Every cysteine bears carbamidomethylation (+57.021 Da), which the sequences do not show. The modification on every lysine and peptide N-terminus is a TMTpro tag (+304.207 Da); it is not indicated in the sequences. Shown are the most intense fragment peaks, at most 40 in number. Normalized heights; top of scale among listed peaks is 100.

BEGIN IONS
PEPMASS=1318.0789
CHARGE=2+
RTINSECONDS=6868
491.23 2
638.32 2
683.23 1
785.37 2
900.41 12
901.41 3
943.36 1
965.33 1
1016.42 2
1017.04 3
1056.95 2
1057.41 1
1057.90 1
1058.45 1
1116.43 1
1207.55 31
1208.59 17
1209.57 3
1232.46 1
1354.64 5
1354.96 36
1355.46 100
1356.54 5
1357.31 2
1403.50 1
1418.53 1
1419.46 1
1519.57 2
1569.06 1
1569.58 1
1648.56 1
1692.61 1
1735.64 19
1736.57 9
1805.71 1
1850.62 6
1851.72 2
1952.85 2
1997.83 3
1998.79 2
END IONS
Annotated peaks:
ion	m/z
y15	1735.64
b4	900.41
y15 M+1	1736.57
y16	1850.62
b4 M+1	901.41
y17	1997.83
y16 M+1	1851.72
b2	638.32
b3	785.37
b1	491.23
b13	1952.85
y17 M+1	1998.79
y8	943.36
y6	683.23
b12	1805.71
Possible identities: {"WFFN(+0.98)SETGECELFAYGGCR": "secure"}
PTMs: deamidation on N4
Calculated monoisotopic mass: 2634.1480 Da
Error: -1.8 ppm
Bonds covered: 7 of 18
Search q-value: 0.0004
Source protein: Serine peptidase inhibitor, Kunitz type 3 (SPINT3, G7N4Q1)
Position in protein: 52-70
Measured neutral mass: 2634.143 Da
Stretches of unproven order: S5-E11, A14-R19

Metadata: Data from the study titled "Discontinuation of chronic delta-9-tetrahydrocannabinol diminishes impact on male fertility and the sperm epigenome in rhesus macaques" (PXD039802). The sample is from Macaca mulatta. The protease here was trypsin. Recorded on Orbitrap Fusion. Expect fragment mass errors of up to 0.5 m/z.